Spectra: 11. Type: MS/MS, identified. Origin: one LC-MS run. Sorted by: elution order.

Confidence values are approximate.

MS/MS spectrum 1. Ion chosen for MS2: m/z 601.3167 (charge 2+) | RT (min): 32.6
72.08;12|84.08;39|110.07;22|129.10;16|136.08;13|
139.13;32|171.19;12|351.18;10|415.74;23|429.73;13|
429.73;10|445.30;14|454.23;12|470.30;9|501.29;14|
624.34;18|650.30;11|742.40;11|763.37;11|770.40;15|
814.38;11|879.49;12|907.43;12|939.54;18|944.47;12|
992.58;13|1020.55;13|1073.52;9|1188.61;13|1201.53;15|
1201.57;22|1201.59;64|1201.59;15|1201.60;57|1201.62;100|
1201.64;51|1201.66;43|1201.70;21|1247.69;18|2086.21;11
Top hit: KEIGENVHIY
Certainty: 90%
Elemental formula: C54H84N14O17
Matched intensity: 22%
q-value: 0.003
Protein's organism: Homo sapiens
Assigned peaks: y8 944.47, y9 +E 1073.52, b7 770.40, b8++ +H 454.23, b9 +I 1020.55, y7-NH3 814.38, a7 742.40, precursor 1201.60, immonium V 72.08, immonium H 110.07, immonium Y 136.08

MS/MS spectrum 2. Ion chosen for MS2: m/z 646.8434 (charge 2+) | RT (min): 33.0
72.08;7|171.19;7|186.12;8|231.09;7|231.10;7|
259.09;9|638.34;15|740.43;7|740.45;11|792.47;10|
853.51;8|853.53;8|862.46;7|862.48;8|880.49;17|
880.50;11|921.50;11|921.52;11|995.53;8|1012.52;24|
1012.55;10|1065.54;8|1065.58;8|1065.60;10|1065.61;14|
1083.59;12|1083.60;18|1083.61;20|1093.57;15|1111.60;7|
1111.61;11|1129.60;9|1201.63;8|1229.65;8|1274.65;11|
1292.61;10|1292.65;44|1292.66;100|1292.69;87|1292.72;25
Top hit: EEIERKLNVY
Certainty: 99%
Elemental formula: C57H93N15O19
Matched intensity: 29%
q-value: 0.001
Protein's organism: Homo sapiens
Assigned peaks: y6 792.47, y7 +E 921.52, b2 +EE 259.09, b8 1012.55, b9 +V 1111.61, b7-H2O 880.49, b8-NH3 995.53, a2 231.10, precursor-NH3++ 638.34, precursor 1292.69

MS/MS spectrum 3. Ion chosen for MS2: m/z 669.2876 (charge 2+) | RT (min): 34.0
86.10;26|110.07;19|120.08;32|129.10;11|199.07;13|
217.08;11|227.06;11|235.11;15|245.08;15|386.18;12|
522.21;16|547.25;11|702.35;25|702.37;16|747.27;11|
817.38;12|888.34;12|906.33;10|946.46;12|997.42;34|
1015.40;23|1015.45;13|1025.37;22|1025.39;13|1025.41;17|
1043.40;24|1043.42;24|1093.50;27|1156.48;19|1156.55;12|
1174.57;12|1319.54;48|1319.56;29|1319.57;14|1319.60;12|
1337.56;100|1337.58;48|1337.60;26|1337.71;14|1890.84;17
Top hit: EDFEDNRHLY
Certainty: 99%
Elemental formula: C58H80N16O21
Matched intensity: 32%
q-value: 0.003
Protein's organism: Homo sapiens
Assigned peaks: y5 702.37, y6 +D 817.38, y8 +FE 1093.50, y8++ 547.25, b2 +ED 245.08, b8 1043.42, b8++ 522.21, b9 +L 1156.48, b7-H2O 888.34, b8-H2O 1025.41, a2 217.08, int DNR 386.18, immonium L/I 86.10, immonium H 110.07, immonium F 120.08

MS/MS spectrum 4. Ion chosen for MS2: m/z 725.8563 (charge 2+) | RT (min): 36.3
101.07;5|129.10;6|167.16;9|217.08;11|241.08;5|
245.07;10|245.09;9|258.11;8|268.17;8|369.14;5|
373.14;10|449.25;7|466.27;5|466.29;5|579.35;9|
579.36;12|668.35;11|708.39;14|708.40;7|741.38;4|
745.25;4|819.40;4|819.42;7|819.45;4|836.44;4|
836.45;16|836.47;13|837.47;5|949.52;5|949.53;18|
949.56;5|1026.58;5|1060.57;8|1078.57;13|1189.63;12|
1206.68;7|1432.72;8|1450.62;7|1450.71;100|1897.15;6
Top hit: DEQELQEIRKY
Certainty: 99%
Elemental formula: C62H99N17O23
Matched intensity: 59%
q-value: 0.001
Protein's organism: Homo sapiens
Assigned peaks: y3 +RKY 466.27, y4 +I 579.36, y5 +E 708.40, y6 +Q 836.45, y7 +L 949.53, y8 +E 1078.57, y10++ +EQ 668.35, b2 +DE 245.07, b3 +Q 373.14, y3-NH3 449.25, y6-NH3 819.45, y8-H2O 1060.57, y9-NH3 1189.63, a2 217.08, precursor 1450.71

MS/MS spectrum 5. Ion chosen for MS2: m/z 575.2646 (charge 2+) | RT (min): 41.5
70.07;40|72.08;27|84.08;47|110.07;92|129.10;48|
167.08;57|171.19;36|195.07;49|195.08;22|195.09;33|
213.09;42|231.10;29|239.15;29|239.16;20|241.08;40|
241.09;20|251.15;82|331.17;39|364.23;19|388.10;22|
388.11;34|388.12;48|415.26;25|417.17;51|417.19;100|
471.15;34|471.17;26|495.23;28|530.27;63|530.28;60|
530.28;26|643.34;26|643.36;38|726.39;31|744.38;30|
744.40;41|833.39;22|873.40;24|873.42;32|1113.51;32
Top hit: EEM[+15.9949]TILHGGF
Certainty: 90%
Elemental formula: C50H76N12O17S
Matched intensity: 34%
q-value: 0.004
Protein's organism: Homo sapiens
Assigned peaks: y4 417.19, y5 +L 530.28, y6 +I 643.36, y7 +T 744.40, y7-H2O 726.39, y8-H2O 873.42, b2-H2O 241.08, b3-H2O 388.12, a2 231.10, int ILH 364.23, immonium H 110.07

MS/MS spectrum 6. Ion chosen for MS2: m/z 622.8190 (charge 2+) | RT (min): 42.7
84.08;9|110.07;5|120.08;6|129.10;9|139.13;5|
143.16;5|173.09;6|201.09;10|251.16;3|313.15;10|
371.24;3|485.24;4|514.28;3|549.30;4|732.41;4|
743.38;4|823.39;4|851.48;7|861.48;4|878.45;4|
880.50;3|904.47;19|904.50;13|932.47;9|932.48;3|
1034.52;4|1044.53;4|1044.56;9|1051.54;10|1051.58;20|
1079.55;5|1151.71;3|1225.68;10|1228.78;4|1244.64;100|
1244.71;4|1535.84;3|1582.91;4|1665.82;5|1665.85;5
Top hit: AEQRKYGVFF
Certainty: 90%
Elemental formula: C59H85N15O15
Matched intensity: 50%
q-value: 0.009
Protein's organism: Homo sapiens
Assigned peaks: y2 +FF 313.15, y8 1044.56, b2 +AE 201.09, b4 +QR 485.24, b8 932.48, b9 +F 1079.55, y6-NH3 743.38, y8-NH3++ 514.28, a2 173.09, a8 904.50, precursor 1244.64, immonium F 120.08

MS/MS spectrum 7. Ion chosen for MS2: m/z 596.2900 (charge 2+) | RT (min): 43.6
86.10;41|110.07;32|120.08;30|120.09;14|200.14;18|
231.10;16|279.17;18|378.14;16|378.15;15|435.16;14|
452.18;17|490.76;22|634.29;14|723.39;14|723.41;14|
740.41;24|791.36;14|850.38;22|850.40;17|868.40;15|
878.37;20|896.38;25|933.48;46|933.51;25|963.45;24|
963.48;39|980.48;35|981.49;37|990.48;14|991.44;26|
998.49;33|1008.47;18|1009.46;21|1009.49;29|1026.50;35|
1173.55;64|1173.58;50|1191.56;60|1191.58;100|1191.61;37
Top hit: EEHGKAFNLF
Certainty: 90%
Elemental formula: C55H78N14O16
Matched intensity: 34%
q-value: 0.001
Protein's organism: Homo sapiens
Assigned peaks: y2 +LF 279.17, y8 933.48, b9 1026.50, b3-H2O 378.14, b4-H2O 435.16, b6-H2O 634.29, b8-NH3 896.38, b9-H2O 1008.47, b9-NH3 1009.46, a2 231.10, precursor 1191.58, immonium H 110.07, immonium F 120.08

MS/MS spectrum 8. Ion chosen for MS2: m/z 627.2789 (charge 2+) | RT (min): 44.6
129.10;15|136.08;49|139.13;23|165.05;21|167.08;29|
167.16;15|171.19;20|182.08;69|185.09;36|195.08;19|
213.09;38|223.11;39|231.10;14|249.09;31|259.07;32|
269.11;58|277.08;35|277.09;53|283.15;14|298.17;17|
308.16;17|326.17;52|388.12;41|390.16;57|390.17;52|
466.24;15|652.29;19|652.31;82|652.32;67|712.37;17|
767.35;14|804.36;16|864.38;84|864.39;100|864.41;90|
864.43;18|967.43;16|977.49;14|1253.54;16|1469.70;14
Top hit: M[+15.9949]ELPDYRQW
Certainty: 99%
Elemental formula: C56H80N14O17S
Matched intensity: 32%
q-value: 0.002
Protein's organism: Homo sapiens
Assigned peaks: y4 652.32, y5 +D 767.35, y6 +P 864.41, y7 +L 977.49, b2 +M[+15.9949]E 277.09, b3 +L 390.17, b2-CH4SO 213.09, b3-CH4SO 326.17, a2 249.09, immonium Y 136.08

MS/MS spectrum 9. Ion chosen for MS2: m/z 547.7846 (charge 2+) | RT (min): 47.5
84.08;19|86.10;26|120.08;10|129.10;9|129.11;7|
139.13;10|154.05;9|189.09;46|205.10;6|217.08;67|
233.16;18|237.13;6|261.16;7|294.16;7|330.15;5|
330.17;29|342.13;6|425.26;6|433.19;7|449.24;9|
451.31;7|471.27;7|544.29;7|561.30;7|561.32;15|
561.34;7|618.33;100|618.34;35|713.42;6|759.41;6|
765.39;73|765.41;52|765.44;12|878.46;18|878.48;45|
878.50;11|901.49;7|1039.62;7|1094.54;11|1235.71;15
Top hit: SELFGPRAAF
Certainty: 90%
Elemental formula: C51H75N13O14
Matched intensity: 57%
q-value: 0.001
Assigned peaks: y5 561.32, y6 +G 618.33, y7 +F 765.41, y8 +L 878.48, b2 +SE 217.08, b3 +L 330.17, y5-NH3 544.29, a2 189.09, int FG 205.10, int LF-CO 233.16, int LF 261.16, immonium L/I 86.10, immonium F 120.08

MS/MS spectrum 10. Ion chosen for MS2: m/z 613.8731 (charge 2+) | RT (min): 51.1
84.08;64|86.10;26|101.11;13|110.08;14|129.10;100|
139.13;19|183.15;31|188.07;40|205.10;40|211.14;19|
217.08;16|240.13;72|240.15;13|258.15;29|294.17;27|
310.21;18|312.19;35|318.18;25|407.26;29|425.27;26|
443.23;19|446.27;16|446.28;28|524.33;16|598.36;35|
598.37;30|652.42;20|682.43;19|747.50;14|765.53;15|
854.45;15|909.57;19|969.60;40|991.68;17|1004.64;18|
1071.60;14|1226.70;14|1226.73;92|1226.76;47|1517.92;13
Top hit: KEPLTIVKLW
Certainty: 90%
Elemental formula: C60H99N13O14
Matched intensity: 41%
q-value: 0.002
Protein's organism: Homo sapiens
Assigned peaks: y1 +W 205.10, y2 +L 318.18, y3 +K 446.27, y8 969.60, b2 +KE 258.15, b6 682.43, b8 +VK 909.57, b2-H2O 240.13, b8-H2O++ 446.28, b9-H2O 1004.64, a1 101.11, int PLT 312.19, int PLTI 425.27, immonium K-NH3 84.08, immonium L/I 86.10

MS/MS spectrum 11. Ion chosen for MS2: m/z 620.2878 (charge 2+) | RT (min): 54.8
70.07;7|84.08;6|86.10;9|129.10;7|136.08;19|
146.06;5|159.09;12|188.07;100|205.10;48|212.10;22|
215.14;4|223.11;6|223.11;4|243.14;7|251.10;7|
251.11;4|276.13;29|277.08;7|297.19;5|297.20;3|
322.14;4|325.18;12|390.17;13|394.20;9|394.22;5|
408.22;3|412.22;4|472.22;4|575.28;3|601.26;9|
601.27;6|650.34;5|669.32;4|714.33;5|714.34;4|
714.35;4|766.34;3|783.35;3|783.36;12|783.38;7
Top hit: IEM[+15.9949]PNISYAW
Certainty: 99%
Elemental formula: C57H82N12O17S
Matched intensity: 44%
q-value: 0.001
Protein's organism: Homo sapiens
Assigned peaks: y1 +W 205.10, y2 +A 276.13, b2 +IE 243.14, b3 +M[+15.9949] 390.17, b5 +PN 601.27, b6 +I 714.35, b7-H2O 783.38, a2 215.14, int SYA 322.14, int PNI 325.18, int PNIS 412.22, int M[+15.9949]PNI 472.22, immonium P 70.07, immonium L/I 86.10, immonium Y 136.08, immonium W 159.09

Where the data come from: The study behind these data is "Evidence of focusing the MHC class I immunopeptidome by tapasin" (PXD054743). Organism(s): Homo sapiens. Sample details: strain: LCL 721.220; material: B-lymphoblast cell line; genotype: HLA-B*44:02 with tapasin; extract: MHC class I immunoaffinity purified peptides, acid eluted; fraction: 3. The analysis was done without digesting the sample with a protease. Acquisition instrument: TripleTOF 5600.